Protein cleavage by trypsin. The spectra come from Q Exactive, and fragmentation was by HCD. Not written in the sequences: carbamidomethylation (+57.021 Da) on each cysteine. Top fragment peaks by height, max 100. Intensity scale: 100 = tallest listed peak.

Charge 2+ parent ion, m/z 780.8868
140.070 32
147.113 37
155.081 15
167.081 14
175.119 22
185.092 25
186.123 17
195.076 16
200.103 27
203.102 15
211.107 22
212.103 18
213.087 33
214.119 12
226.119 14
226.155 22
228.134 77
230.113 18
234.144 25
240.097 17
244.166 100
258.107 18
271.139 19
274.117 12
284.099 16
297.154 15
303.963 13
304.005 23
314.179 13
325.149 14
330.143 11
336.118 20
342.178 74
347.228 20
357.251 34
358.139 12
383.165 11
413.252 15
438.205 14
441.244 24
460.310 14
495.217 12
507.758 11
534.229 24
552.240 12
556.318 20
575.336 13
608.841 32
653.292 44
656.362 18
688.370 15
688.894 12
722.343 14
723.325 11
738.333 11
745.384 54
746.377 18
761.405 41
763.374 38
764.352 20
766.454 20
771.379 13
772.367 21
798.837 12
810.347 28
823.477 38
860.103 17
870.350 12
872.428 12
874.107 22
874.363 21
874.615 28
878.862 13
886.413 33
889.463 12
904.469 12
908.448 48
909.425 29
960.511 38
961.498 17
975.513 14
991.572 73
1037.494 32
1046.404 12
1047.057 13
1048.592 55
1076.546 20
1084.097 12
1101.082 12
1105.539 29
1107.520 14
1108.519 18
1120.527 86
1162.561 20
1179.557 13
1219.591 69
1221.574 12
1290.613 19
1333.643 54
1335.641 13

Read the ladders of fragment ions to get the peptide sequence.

The 2+ precursor ion, m/z 780.8868, has neutral mass 1559.759 Da.

Reading the y ions from the C-terminus, with water plus a proton (19.018) as the start:
y1 147.113: +128.095 = K
y2 234.144: +87.031 = S
y3 347.228: +113.084 = L/I
y4 460.310: +113.082 = L/I
y5 575.336: +115.026 = D
y(n) 761.405: +186.069 = perhaps W, or A + D, or E + G (order unknown)
y(n) 889.463: +128.058 = Q
y(n) 960.511: +71.048 = A
y(n) 1120.527: +160.016 = C(+57.02)
y(n) 1219.591: +99.064 = V
y(n) 1333.643: +114.052 = N
Gap from the last y ion to MH+: 227.12 = perhaps A + R, or L/I + N, or Q + V (order unknown)

b series, read from the N-terminus, starting from a proton (1.007):
b2 228.134: +227.127 = perhaps A + R, or L/I + N, or Q + V (order unknown)
b3 342.178: +114.044 = N
b4 441.244: +99.066 = V

Combined: [227.127 Da]NVCAQ[186.069 Da]DLLSK. These steps give only the mass of each gap. Each L may be isoleucine.

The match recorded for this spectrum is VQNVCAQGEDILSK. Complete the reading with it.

The gap of 227.127 is VQ, calculated 227.127.
The gap of 186.069 is GE, calculated 186.064.
Total: 1559.761 Da calculated, 1559.759 Da from the precursor.

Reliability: 99%
Peak assignments: y1+ (147.11), b2-NH3+ (211.11), b2+ (228.13), y2+ (234.14), a3+ (314.18), b3-NH3+ (325.15), b3+ (342.18), y3+ (347.23), a4+ (413.25), b4+ (441.24), y4+ (460.31), y5+ (575.34), y13-H2O++ (722.34), y7+ (761.41), prec-NH3++ (772.37), y8-NH3+ (872.43), y8+ (889.46), y9+ (960.51), y10+ (1120.53), y11+ (1219.59), y12+ (1333.64)
Probable second peptide in the scan: GETGPAGPAGPIGPVGAR (2+, m/z 780.91): y1+ (175.12), y6+ (556.32), y8+ (766.45), y9+ (823.48), y11+ (991.57), y12+ (1048.59)